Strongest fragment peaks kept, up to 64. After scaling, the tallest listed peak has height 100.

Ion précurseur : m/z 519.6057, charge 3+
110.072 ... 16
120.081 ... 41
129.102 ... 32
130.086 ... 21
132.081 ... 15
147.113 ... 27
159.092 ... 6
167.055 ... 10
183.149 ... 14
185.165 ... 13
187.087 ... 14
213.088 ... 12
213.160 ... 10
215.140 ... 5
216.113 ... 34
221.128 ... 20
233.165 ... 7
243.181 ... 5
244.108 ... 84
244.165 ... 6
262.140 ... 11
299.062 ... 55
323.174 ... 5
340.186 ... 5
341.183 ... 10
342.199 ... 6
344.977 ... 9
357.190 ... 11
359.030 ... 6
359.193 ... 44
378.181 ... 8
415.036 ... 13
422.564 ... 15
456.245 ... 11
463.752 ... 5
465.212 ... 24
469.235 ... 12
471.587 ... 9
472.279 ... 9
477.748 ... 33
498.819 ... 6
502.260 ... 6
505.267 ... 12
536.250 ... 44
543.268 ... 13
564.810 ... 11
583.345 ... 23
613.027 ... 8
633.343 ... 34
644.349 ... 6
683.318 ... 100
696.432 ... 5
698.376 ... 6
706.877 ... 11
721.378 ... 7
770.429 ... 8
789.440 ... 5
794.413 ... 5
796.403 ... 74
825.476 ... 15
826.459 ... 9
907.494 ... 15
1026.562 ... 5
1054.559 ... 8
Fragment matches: y1 +K = 147.113; y2 +D = 262.140; y3 +P = 359.193; y4 +L = 472.279; y9(2+) = 564.810; y10(2+) +H = 633.343; y10(3+) = 422.564; y11(2+) +F = 706.877; y11(3+) = 471.587; b5 = 698.376; b7(2+) +QQ = 477.748; b8(2+) +M = 543.268; y1-H2O = 129.102; y1-NH3 = 130.086; y3-H2O = 341.183; y6-H2O(2+) = 357.190; b7-NH3(2+) = 469.235; immonium H = 110.072; immonium F = 120.081
Best match: [Carbamyl]-TFHRIQQMLPDK, probability 0.99
Modified residues: carbamylation on the N-terminus; Chemical formula: C68H109N21O19S; Monoisotopic mass: 1555.7929 Da; Error: +1.5 ppm; Intensity explained: 32%; Bond coverage: 9 of 11; From protein: REST corepressor 1 (RCOR1, Q9UKL0); Organism: Homo sapiens; Neutral mass: 1555.795 Da; Residues the ladder does not order: R4-I5

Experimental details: The origin of the sample is Homo sapiens. The sample: strain: U2OS; treatment: untreated; time: 0 h; extract: His10-SUMO-2 conjugate purification (denaturing). Enzyme used for proteolysis: trypsin. Ion dissociation was performed by HCD.